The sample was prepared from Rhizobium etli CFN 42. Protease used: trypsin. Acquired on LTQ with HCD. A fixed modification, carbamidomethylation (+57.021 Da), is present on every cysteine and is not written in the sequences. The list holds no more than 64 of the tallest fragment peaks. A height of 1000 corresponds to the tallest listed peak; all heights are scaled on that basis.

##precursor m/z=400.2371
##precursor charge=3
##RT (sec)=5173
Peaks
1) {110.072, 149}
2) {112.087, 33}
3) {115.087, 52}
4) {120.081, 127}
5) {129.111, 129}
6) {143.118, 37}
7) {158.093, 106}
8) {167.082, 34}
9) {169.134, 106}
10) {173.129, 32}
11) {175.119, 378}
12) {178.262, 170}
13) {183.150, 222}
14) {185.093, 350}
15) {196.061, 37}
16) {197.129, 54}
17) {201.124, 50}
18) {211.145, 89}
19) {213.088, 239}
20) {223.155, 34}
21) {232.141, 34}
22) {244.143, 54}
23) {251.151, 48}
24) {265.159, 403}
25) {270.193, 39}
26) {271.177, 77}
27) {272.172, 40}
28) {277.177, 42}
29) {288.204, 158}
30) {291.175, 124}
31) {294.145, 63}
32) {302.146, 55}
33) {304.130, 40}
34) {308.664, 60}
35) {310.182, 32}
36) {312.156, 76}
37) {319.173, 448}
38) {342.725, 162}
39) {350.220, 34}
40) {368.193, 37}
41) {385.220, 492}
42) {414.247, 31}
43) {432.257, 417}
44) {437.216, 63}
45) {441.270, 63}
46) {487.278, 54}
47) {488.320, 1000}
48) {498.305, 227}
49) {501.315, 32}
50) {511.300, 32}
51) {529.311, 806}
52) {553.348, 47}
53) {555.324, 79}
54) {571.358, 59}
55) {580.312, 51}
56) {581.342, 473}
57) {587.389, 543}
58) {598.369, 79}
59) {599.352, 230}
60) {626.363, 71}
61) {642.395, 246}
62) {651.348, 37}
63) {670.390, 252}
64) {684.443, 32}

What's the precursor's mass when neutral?
(m/z − 1.00728) × 3 = 1197.689 Da.

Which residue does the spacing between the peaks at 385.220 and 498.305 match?
Gap of 113.085 observed, consistent with residue mass 113.084 for leucine or isoleucine (L/I).

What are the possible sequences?
* RLDITAPLSGR (99%)

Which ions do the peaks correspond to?
112.087 = immonium R-NH3 | 158.093 = y1-NH3+ | 173.129 = int LS-CO | 175.119 = y1+ | 183.150 = int PL-CO | 201.124 = int LS | 211.145 = int PL | 232.141 = y2+ | 265.159 = y5++ | 270.193 = b2+ | 291.175 = b5-H2O++ | 302.146 = y3-NH3+ | 319.173 = y3+ | 368.193 = b3-NH3+ | 385.220 = b3+ | 414.247 = y4-H2O+ | 432.257 = y4+ | 498.305 = b4+ | 511.300 = y5-H2O+ | 529.311 = y5+ | 571.358 = a5+ | 581.342 = b5-H2O+ | 599.352 = b5+ | 642.395 = a6+ | 670.390 = b6+

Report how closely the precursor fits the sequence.
The computed m/z is 400.2349; the error is therefore +5.4 ppm.

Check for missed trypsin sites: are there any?
1, after R1.